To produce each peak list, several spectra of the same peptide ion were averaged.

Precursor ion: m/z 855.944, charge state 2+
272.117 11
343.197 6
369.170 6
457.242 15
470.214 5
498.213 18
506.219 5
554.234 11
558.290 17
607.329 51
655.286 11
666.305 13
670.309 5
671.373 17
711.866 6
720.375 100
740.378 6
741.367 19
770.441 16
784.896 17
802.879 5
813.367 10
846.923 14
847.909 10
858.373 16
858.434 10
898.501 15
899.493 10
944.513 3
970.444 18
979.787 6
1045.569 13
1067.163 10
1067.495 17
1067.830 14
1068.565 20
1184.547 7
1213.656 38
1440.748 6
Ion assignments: 343.197 y3 +PAR, 457.242 y4 +N, 558.290 y5 +T, 671.373 y6 +L, 770.441 y7 +V, 898.501 y8 +Q, 1045.569 y9 +F, 1213.656 y11 +PA, 607.329 y11++, 720.375 y13++ +PE, 784.896 y14++ +E, 272.117 b3 +AAE, 369.170 b4 +P, 498.213 b5 +E, 666.305 b7 +PA, 813.367 b8 +F, 711.866 y13-NH3++, 470.214 a5, 846.923 precursor-H2O++, 670.309 internal PEPAFQ, 899.493 y8 M+1
ID: AAEPEPAFQVLTNPAR (0.99)
Modified residues: none; Elemental formula: C76H119N21O24; Theoretical neutral mass: 1709.8737 Da; Share of listed intensity explained: 67%; Order not fixed by the main ion series: P6-A7, P14-R16

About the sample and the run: Source species: Zea mays. Precursor fragmentation: CID.